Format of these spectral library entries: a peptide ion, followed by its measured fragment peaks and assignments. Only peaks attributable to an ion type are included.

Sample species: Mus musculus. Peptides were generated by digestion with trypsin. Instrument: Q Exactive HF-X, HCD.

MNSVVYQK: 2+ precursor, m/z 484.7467
72.081 (153) Imm-V
84.081 (281) Imm-K-NH3
101.071 (114) Imm-Q
104.053 (999) Imm-M
129.102 (654) y(1)-H2O+
130.086 (298) y(1)-NH3+
136.076 (464) Imm-Y
147.113 (357) y(1)+
229.065 (208) b(2)-NH3+
246.090 (269) b(2)+
257.160 (87) y(2)-H2O+
258.144 (228) y(2)-NH3+
275.171 (254) y(2)+
286.176 (113) internal-SVV
315.112 (82) b(3)-H2O+
438.234 (460) y(3)+
537.303 (385) y(4)+
636.373 (80) y(5)+
723.397 (166) y(6)+
Confidence: high

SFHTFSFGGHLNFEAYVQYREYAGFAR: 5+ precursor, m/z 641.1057
354.158 (59) b(6)++
372.165 (167) b(3)+
450.246 (142) y(4)+
473.213 (107) b(4)+
521.286 (89) y(5)+
553.244 (131) b(10)++
566.780 (342) y(9)++
609.788 (90) b(11)++
621.803 (110) y(10)-H2O++
622.296 (215) y(10)-NH3++
630.809 (999) y(10)++
666.810 (337) b(12)++
680.344 (853) y(11)++
707.312 (56) b(6)+
740.342 (271) b(13)++
761.874 (540) y(12)++
795.857 (65) b(14)-H2O++
797.391 (679) y(13)++
804.862 (290) b(14)++
813.389 (91) y(7)+
831.381 (99) b(15)-H2O++
840.383 (384) b(15)++
861.915 (81) y(14)++
935.448 (57) y(15)++
992.469 (63) y(16)++
1115.519 (71) y(9)-NH3+
Confidence: high

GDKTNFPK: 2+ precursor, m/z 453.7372
70.066 (650) Imm-P
84.081 (469) Imm-K-NH3
120.081 (161) Imm-F
129.102 (999) y(1)-H2O+
130.086 (117) y(1)-NH3+
145.061 (49) a(2)+
147.113 (300) y(1)+
173.055 (82) b(2)+
226.155 (165) y(2)-H2O+
244.165 (753) y(2)+
283.141 (77) b(3)-H2O+
301.154 (41) b(3)+
359.200 (115) y(6)-NH3++
367.714 (248) y(6)++
391.234 (113) y(3)+
402.195 (47) b(4)+
416.221 (44) y(7)-H2O++
425.231 (50) y(7)++
444.728 (95) p-H2O++
505.279 (52) y(4)+
588.306 (36) y(5)-H2O+
606.326 (161) y(5)+
663.315 (55) b(6)+
Confidence: high

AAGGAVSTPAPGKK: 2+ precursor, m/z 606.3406
84.082 (443) Imm-K-NH3
115.087 (175) a(2)+
129.102 (999) y(1)-H2O+
130.087 (143) y(1)-NH3+
143.081 (169) b(2)+
147.112 (240) y(1)+
186.088 (144) internal-AGG
226.118 (129) internal-APG
257.124 (297) b(4)+
283.175 (165) internal-PGK
300.166 (180) a(5)+
328.161 (291) b(5)+
399.232 (162) a(6)+
427.232 (129) b(6)+
429.284 (454) y(4)+
535.303 (152) y(12)++
597.377 (469) y(6)+
698.418 (168) y(7)+
785.453 (807) y(8)+
884.528 (332) y(9)+
1069.593 (108) y(12)+
Confidence: high